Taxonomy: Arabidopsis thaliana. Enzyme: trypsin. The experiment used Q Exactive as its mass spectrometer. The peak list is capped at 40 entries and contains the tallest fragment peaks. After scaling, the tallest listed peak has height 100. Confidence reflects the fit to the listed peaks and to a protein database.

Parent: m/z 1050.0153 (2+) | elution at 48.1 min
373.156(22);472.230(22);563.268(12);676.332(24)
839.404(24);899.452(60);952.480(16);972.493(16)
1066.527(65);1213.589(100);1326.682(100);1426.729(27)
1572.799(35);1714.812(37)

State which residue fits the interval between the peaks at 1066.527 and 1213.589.
The match is phenylalanine (F): gap 147.062, residue mass 147.068.

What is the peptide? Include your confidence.
1. ATEPQM(+15.99)VLFNIYDDWLK, almost certain

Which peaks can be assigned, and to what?
676.332 -> y5, 839.404 -> y6, 952.480 -> y7, 1066.527 -> y8, 1213.589 -> y9, 1326.682 -> y10, 1572.799 -> y12, 899.452 -> y14++, 373.156 -> internal PQM(+15.99)

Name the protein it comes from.
Pre-mRNA-processing-splicing factor 8A (PRP8A, Q9SSD2), residues 1933 to 1949; the same sequence is also encoded elsewhere (other genes: 2).